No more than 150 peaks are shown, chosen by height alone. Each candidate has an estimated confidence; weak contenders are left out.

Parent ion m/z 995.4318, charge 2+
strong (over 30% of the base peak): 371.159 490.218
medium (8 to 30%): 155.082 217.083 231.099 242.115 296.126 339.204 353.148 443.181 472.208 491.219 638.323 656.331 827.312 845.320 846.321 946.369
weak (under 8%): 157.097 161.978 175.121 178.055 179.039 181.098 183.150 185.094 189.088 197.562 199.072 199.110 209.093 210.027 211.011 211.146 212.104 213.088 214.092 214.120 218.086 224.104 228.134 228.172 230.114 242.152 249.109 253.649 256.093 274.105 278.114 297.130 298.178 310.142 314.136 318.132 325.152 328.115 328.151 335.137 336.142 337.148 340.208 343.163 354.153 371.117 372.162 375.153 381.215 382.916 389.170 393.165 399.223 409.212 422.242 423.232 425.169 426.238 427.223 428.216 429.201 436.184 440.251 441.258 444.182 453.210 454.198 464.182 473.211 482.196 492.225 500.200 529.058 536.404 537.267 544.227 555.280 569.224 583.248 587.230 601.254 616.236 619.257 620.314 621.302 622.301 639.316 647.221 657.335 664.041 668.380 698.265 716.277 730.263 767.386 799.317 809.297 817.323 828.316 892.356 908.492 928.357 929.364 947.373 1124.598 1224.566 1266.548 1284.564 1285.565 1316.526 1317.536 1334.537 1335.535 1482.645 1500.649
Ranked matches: {"ESPLQTPTEDGSEEPGSET": "98%"}
Elemental formula: C80H124N20O39 | Monoisotopic mass: 1988.8335 Da | Matched intensity: 58% | Backbone bonds with an ion: 10 of 18 | Protein: Microtubule-associated protein tau (MAPT, P10636) | Peptide ends: one end was not made by the enzyme | Order not shown by the fragments: E1-S2, P7-D10, G11-E13, G16-S17, E18-T19
Matched peaks: 249.11 (y(2)); 393.17 (y(4)); 490.22 (y(5)); 619.26 (y(6)); 892.36 (y(9)); 1334.54 (y(13)); 217.08 (b(2)); 314.14 (b(3)); 427.22 (b(4)); 555.28 (b(5)); 656.33 (b(6)); 1500.65 (b(14)); 231.10 (y(2)-H2O); 318.13 (y(3)-H2O); 375.15 (y(4)-H2O); 472.21 (y(5)-H2O); 601.25 (y(6)-H2O); 817.32 (y(8)-H2O); 1316.53 (y(13)-H2O); 199.07 (b(2)-H2O); 296.13 (b(3)-H2O); 409.21 (b(4)-H2O); 537.27 (b(5)-H2O); 638.32 (b(6)-H2O); 1224.57 (b(12)-H2O); 1482.65 (b(14)-H2O); 189.09 (a(2)); 399.22 (a(4)); 224.10 (int. PGS-H2O); 242.12 (int. PGS); 256.09 (int. GSE-H2O); 274.11 (int. GSE); 298.18 (int. SPL); 310.14 (int. PTE-H2O); 328.15 (int. PTE); 339.20 (int. PLQ); 371.16 (int. EPGS); 426.24 (int. SPLQ); 428.22 (int. QTPT); 429.20 (int. TPTE); 440.25 (int. PLQT); 443.18 (int. PTED); 500.20 (int. PTEDG); 587.23 (int. PTEDGS); 218.09 (b(2) iso1); 297.13 (b(3)-H2O iso1); 340.21 (int. PLQ iso1); 372.16 (int. EPGS iso1); 441.26 (int. PLQT iso1); 444.18 (int. PTED iso1); 473.21 (y(5)-H2O iso1); 491.22 (y(5) iso1); 492.23 (y(5) iso2); 657.34 (b(6) iso1); 1317.54 (y(13)-H2O iso1); 1335.54 (y(13) iso1)

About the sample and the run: Taxonomy: Homo sapiens. Misfolded tau aggregates were immunoprecipitated from postmortem brain of patients with Alzheimer's disease, progressive supranuclear palsy and dementia with Lewy bodies to compare disease-specific tau interactomes. PBS-soluble and sarkosyl-soluble brain fractions were pulled down with the misfolded-tau antibody T18 and quantified by label-free LC-MS/MS, with each sample injected twice. Conditions of this sample: material: postmortem brain; clinical group: progressive supranuclear palsy; treatment: pull-down with T18 anti-misfolded tau antibody. Digestion of the proteins employed trypsin. Fragmentation: HCD; instrument: Q Exactive.